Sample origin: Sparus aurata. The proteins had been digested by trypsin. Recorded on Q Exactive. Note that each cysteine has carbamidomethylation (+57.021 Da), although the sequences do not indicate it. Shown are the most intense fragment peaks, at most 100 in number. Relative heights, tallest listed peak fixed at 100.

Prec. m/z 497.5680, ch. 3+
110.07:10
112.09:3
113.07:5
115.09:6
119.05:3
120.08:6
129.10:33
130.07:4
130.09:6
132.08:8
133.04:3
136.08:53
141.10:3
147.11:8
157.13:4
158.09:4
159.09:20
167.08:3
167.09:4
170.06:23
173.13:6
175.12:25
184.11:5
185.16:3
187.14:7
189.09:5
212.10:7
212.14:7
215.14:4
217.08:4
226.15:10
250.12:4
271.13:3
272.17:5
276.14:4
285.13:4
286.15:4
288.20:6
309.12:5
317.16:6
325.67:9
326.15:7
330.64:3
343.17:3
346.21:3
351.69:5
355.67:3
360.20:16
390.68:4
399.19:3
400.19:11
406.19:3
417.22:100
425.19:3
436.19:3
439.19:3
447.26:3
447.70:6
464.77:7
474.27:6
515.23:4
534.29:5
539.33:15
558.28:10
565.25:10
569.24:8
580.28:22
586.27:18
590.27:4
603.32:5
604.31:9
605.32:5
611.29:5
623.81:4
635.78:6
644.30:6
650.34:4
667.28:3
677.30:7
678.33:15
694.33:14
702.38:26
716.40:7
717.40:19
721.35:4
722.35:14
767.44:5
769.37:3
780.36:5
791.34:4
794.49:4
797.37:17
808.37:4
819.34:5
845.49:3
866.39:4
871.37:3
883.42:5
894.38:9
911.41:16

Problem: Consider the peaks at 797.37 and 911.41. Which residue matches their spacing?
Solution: Observed difference: 114.04. Matching residue: asparagine (N). Residue mass: 114.04.

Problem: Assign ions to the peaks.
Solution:
175.12: y1
360.20: y3
417.22: y4
580.28: y5
694.33: y6
808.37: y7
586.27: b5
797.37: b7
399.19: b7(2+)
911.41: b8
158.09: y1-NH3
286.15: y2-NH3
343.17: y3-NH3
400.19: y4-NH3
677.30: y6-NH3
791.34: y7-NH3
644.30: y12-NH3(2+)
569.24: b5-NH3
285.13: b5-NH3(2+)
390.68: b7-NH3(2+)
894.38: b8-NH3
447.70: b8-NH3(2+)
558.28: a5
769.37: a7
883.42: a8
184.11: PN-CO internal
212.10: PN internal
326.15: PNN internal
112.09: Imm-R-NH3
136.08: Imm-Y
159.09: Imm-W

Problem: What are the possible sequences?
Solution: {"WGRGEPNNYGGQR": "99%"}